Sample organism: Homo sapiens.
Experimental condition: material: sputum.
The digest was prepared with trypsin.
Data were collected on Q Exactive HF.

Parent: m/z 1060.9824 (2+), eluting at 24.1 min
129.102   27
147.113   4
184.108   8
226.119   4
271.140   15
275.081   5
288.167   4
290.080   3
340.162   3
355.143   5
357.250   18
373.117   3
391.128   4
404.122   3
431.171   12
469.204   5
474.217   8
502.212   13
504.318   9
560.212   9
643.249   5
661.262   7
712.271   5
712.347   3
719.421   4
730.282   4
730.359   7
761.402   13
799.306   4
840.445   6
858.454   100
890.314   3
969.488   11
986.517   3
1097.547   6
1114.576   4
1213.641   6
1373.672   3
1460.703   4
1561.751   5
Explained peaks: y1 +K = 147.113 | y3 +PL = 357.250 | y4 +F = 504.318 | y6 +PC[Carbamidomethyl] = 761.402 | y7 +P = 858.454 | y8 +Q = 986.517 | y9 +Q = 1114.576 | y10 +V = 1213.641 | y11 +C[Carbamidomethyl] = 1373.672 | y12 +S = 1460.703 | y13 +T = 1561.751 | b3 +GVN = 271.140 | b4 +C[Carbamidomethyl] = 431.171 | b5 +E = 560.212 | b6 +T = 661.262 | y8-NH3 = 969.488 | y9-NH3 = 1097.547 | b6-H2O = 643.249 | b7-H2O = 730.282 | b8-H2O = 890.314 | a2 = 129.102 | int(QP) = 226.119 | int(NC[Carbamidomethyl]) = 275.081 | int(C[Carbamidomethyl]E) = 290.080 | int(PPC[Carbamidomethyl]) = 355.143 | int(C[Carbamidomethyl]ET-H2O) = 373.117 | int(C[Carbamidomethyl]ET) = 391.128 | int(NC[Carbamidomethyl]E) = 404.122 | int(PPC[Carbamidomethyl]F) = 502.212 | int(PPC[Carbamidomethyl]FPL) = 712.347
Sequence: GVNC[Carbamidomethyl]ETSC[Carbamidomethyl]VQQPPC[Carbamidomethyl]FPLK
Confidence: almost certain
Error: +0.6 ppm | Intensity explained: 85% | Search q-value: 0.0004 | Source protein: Myeloperoxidase (MPO, P05164) | Species: Homo sapiens | Order taken from the database: G1-N3, P13-C14, P16-L17